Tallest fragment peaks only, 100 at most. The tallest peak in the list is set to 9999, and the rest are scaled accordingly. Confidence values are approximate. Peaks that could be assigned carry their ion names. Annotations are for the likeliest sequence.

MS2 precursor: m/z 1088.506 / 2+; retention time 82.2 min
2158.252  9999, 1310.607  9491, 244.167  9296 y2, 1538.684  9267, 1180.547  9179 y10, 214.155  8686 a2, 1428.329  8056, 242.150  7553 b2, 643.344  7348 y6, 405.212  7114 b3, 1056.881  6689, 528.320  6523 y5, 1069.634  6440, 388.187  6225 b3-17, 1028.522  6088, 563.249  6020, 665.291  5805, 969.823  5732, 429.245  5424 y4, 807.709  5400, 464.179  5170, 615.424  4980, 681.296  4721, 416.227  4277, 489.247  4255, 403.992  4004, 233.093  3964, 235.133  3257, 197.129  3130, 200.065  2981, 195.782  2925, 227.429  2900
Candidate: QLYSFDLEGYWMDVGQPK
Conf.: 0.90
Modified residues: none
Chemical formula: C101H142N22O30S
Share of listed intensity explained: 35%
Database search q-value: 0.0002
Taxon: Candida albicans
Stretches of unproven order: Q1-L2, S4-E8, G9-M12, G15-Q16, P17-K18

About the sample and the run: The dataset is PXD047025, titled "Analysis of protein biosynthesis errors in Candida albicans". The sample analysed here came from Candida albicans. The sample: strain: T0; genotype: wild type; material: cells; medium: YPD; time: exponential phase (OD 1.0-1.5). Protease: trypsin. Instrument of acquisition: Q Exactive.